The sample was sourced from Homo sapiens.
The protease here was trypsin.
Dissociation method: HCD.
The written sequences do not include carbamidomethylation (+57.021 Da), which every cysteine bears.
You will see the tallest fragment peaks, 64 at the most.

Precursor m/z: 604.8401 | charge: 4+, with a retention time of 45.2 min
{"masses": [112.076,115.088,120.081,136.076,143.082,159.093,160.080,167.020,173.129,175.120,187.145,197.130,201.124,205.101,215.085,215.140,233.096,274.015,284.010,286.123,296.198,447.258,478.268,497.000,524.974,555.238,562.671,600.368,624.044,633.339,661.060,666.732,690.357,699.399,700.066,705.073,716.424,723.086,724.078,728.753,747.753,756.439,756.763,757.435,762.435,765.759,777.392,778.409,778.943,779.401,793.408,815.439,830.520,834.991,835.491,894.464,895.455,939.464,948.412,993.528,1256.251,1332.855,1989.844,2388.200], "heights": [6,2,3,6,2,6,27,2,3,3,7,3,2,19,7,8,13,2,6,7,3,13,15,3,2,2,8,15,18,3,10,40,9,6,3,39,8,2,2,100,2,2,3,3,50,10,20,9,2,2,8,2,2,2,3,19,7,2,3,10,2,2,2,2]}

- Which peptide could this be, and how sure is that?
  MTADQAIIFVRAKRPNSIQTR (firm)

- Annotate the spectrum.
  Imm-F at 120.081; internal SI-CO at 173.129; y1 at 175.120; internal SI at 201.124; a2 at 205.101; b2-H2O at 215.085; b2 at 233.096; b3-H2O at 286.123; y13+++ at 524.974; y14+++ at 562.671; y15+++ at 600.368; y16+++ at 624.044; y17+++ at 666.732; y18+++ at 705.073; y19+++ at 728.753; y20+++ at 762.435; y7 at 815.439; y14-NH3++ at 834.991; y14-NH3++ isotope at 835.491

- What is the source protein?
  Protein tyrosine phosphatase domain-containing protein 1 (PTPDC1, A2A3K4), residues 211 to 231.

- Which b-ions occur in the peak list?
  b2.